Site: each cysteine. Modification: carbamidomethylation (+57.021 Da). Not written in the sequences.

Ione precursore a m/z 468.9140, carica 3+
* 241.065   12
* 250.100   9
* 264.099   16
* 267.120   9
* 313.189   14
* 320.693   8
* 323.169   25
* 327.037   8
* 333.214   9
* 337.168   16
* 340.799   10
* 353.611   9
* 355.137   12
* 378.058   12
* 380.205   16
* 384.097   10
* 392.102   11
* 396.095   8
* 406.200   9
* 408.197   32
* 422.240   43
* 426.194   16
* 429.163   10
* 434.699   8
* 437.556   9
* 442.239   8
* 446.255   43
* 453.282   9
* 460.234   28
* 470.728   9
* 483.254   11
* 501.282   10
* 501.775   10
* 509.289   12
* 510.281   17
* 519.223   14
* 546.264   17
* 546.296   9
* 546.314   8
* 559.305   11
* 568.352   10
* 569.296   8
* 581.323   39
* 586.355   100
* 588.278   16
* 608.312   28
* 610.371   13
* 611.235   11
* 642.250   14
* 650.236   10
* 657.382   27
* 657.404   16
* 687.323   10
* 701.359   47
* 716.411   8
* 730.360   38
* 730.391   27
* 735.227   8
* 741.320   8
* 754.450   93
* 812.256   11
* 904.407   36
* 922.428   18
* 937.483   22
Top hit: DQAAQHPAPGVSVK (prob. 99%)
Calculated mass: 1403.7157 Da
Explained intensity: 37%
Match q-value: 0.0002
Order not shown by the fragments: D1-Q2, P7-A8, P9-V11, S12-K14
Annotated peaks: 323.169 internal PAPG | 333.214 y3 | 408.197 internal AAQH | 422.240 internal PAPGV | 446.255 y9^2+ | 501.282 y10-18^2+ | 501.775 y10-17^2+ | 510.281 y10^2+ | 568.352 y6-18 | 581.323 y12^2+ | 586.355 y6 | 754.450 y8

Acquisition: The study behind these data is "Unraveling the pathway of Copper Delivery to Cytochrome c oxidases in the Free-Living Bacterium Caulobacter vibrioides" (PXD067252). Material from Caulobacter vibrioides NA1000 was analysed. Sample conditions: strain: NA1000; material: whole cells. Digestion was done with trypsin. The data come from timsTOF Pro.